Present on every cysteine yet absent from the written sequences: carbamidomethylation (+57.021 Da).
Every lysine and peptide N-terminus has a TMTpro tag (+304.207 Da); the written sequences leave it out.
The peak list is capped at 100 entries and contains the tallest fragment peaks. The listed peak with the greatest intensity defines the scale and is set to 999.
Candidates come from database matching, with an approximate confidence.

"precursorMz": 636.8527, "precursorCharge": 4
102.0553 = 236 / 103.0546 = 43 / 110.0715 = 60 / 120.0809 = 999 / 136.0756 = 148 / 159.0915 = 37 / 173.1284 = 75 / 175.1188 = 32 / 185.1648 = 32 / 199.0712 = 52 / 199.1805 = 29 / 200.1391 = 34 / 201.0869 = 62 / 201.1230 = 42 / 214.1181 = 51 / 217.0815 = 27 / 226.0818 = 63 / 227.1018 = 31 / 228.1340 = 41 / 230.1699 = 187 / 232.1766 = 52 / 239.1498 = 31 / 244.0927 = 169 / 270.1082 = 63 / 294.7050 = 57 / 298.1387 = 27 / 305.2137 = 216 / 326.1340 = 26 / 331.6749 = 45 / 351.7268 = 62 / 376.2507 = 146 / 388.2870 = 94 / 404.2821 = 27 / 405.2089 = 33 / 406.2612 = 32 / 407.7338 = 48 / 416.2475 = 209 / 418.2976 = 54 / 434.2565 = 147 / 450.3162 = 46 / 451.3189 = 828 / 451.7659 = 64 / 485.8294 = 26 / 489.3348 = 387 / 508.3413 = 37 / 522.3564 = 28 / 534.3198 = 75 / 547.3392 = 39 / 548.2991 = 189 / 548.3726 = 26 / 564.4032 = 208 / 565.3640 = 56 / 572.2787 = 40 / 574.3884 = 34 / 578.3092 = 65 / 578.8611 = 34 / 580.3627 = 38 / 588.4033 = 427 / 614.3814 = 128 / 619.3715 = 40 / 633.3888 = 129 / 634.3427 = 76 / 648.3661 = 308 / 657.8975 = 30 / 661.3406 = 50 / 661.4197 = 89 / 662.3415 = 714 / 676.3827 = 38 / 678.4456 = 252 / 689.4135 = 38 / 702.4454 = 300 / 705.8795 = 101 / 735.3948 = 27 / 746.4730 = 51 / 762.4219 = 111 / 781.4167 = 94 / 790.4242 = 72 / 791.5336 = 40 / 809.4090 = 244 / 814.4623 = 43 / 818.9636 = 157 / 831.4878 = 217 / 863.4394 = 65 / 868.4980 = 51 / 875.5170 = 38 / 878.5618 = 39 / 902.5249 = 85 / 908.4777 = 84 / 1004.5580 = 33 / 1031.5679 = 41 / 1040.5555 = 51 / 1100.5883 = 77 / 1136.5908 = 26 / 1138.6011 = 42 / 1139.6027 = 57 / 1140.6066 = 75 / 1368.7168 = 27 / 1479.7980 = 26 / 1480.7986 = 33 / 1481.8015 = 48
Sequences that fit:
#1 ENNFVILDVRPEAEYK - 0.99
Mods: only the fixed ones
Theoretical neutral mass: 2543.3881 Da
Error: -2.5 ppm
Explained intensity: 48%
Bond coverage: 12 of 15
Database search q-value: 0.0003
Protein's organism: Arabidopsis thaliana
Measured neutral mass: 2543.382 Da
Order not shown by the fragments: V9-R10, P11-E12, A13-E14
Assignments:
y1	451.3189
y2	614.3814
y4	814.4623
y4(2+)	407.7338
y6	1040.5555
y8(2+)	648.3661
y9(2+)	705.8795
y10(2+)	762.4219
y11(2+)	818.9636
y12(2+)	868.4980
b1	434.2565
b2	548.2991
b3	662.3415
b4	809.4090
b5	908.4777
a1	406.2612
a3	634.3427
a4	781.4167
internal-EA	201.0869
internal-PE	227.1018
internal-PEA	298.1387
immonium E	102.0553
immonium F	120.0809
immonium Y	136.0756
whole tag	305.2137
Probably co-isolated: AIVNEAESLNLK [z=3] - b2 489.3348, y2 564.4032, b3 588.4033, y3 678.4456, b4 702.4454, y4 791.5336, b5 831.4878, y5 878.5618, b6 902.5249, b7 1031.5679

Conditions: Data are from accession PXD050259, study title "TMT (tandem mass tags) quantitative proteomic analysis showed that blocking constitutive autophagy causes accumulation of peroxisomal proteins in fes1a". Sample species: Arabidopsis thaliana. Digestion was done with trypsin. Instrument: Q Exactive HF; fragmentation: HCD.